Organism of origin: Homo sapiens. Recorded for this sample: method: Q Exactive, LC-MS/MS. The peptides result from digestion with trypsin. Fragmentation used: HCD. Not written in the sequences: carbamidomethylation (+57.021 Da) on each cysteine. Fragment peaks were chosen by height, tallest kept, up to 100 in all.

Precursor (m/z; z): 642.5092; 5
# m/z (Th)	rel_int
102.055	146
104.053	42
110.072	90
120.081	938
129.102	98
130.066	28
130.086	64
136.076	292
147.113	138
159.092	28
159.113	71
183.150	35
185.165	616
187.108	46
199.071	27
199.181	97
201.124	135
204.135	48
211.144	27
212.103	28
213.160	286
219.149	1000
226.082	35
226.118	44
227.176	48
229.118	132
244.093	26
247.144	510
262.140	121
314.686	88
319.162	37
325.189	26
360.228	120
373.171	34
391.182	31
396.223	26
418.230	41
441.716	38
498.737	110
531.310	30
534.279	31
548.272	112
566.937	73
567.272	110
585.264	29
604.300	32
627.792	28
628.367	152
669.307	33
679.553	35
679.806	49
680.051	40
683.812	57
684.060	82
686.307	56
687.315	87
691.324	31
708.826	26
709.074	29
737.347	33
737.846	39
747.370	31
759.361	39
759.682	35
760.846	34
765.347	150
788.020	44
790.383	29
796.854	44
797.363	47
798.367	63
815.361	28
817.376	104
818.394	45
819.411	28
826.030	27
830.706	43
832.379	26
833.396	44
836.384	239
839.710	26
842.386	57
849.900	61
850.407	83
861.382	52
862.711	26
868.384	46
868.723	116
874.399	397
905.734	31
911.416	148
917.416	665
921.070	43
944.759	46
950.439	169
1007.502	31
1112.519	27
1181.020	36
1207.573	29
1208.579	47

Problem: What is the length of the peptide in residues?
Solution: It has 27 residues.

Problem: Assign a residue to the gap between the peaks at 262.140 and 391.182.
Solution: The difference is 129.042, which corresponds to glutamate (E), residue mass 129.043.

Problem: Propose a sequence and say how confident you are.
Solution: FVLVENGGVTRWEECSNRFLETGHEDK [secure]

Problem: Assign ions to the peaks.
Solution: a2 219.149 | imm F 120.081 | y23^3+ 917.416 | internal-VL-28 185.165 | b2 247.144 | y22^3+ 874.399 | internal-VL 213.160 | y21^3+ 836.384 | y24^3+ 950.439 | y18^3+ 765.347 | y8-17 911.416 | imm E 102.055 | y1 147.113 | internal-VT 201.124 | internal-VE 229.118 | y2 262.140 | b3 360.228 | y20^3+ 817.376 | y1-18 129.102 | imm H 110.072 | y1-17 130.086 | y19^3+ 798.367 | y6 686.307 | y14^2+ 861.382 | y13^2+ isotope 797.363 | y13^2+ 796.854 | internal-EN-18 226.082 | y3-18 373.171 | y3 391.182 | y5 585.264 | imm W 159.092 | y7 815.361 | internal-EN 244.093

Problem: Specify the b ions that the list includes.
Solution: b2 and b3.

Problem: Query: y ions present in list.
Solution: y1, y2, y3, y5, y6, y7, y13, y14, y18, y19, y20, y21, y22, y23 and y24.

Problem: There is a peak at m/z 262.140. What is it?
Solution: You are looking at y2 at m/z 262.140, which corresponds to the last 2 residues (DK), charge 1+.

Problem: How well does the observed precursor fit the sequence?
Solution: Error in ppm: +1.6 (calculated m/z 642.5081).